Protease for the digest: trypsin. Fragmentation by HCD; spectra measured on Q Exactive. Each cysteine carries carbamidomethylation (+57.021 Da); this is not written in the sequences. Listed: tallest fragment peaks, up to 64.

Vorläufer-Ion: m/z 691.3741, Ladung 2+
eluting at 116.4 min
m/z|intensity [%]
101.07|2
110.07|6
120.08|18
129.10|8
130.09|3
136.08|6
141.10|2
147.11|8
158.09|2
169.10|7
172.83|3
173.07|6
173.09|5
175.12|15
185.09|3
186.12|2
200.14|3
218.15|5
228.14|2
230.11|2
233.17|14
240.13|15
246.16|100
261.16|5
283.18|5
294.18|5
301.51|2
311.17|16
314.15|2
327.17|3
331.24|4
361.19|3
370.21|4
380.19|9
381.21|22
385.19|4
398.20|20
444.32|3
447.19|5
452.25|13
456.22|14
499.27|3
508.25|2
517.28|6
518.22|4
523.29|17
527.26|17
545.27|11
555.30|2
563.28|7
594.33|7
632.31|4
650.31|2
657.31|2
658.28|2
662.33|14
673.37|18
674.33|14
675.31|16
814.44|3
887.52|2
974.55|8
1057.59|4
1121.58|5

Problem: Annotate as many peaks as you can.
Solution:
120.08 → Imm-F
129.10 → y1-H2O
130.09 → y1-NH3
147.11 → y1
200.14 → y2-H2O
218.15 → y2
233.17 → a2
261.16 → b2
331.24 → y3
444.32 → y4
545.27 → b5-CH4SO
887.52 → y8
974.55 → y9
1057.59 → y10-CH4SO
1121.58 → y10

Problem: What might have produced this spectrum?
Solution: FLM(+15.99)SNETVLLAK
Confidence: 0.99

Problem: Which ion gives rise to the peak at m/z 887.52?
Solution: At m/z 887.52 the ion is y8, which denotes the last 8 residues (NETVLLAK), charge 1+.

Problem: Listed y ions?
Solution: y1, y2, y3, y4, y8, y9 and y10.

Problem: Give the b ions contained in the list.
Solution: b2.